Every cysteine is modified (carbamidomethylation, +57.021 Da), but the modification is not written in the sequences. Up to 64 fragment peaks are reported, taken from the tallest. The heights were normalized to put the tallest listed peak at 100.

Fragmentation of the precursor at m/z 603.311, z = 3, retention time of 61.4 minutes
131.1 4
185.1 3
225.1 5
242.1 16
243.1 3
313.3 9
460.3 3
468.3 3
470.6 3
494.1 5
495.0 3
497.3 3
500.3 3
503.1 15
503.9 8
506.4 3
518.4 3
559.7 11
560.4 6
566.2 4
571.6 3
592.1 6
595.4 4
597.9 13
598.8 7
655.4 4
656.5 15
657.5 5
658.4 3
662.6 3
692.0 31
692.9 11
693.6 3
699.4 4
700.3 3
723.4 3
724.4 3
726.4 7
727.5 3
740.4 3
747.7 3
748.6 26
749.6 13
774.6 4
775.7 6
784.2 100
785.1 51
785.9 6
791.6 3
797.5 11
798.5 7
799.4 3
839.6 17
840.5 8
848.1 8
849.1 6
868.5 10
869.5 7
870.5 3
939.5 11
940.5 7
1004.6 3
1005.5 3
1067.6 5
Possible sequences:
- LQALAN[+0.9840]EQAAAAHELEK (95%)
Modified residues: deamidation on N6 | Formula: C77H126N22O28 | From protein: Kinectin (KTN1, Q86UP2) | Location: 654-670 | Protein's organism: Homo sapiens | Precursor neutral mass: 1806.911 Da | Residues the ladder does not order: N6-E7, E14-K17
Peak annotations:
b2: 242.1
b3: 313.3
y4-H2O: 500.3
b10++: 506.4
y4: 518.4
b6-NH3: 595.4
y5: 655.4
y12++: 656.5
y13++: 692.0
b7-H2O: 723.4
b7-NH3: 724.4
y6: 726.4
y6 iso1: 727.5
y14++: 748.6
y15++: 784.2
y7: 797.5
y7 iso1: 798.5
y16++: 848.1
y8: 868.5
y9: 939.5
y10: 1067.6

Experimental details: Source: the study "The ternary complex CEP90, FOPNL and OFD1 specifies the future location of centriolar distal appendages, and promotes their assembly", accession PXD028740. The sample originates from Homo sapiens. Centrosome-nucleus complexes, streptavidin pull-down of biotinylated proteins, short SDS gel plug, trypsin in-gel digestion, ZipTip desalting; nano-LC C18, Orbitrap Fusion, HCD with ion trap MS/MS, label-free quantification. Conditions of this sample: strain: HEK293 Flp-In T-REx; material: centrosome-nucleus complexes; extract: streptavidin pull-down (BioID). The peptides result from digestion with trypsin. Spectra were acquired by CID fragmentation; the instrument was Orbitrap Fusion. Low-resolution MS/MS; allow 0.5 m/z on fragment masses.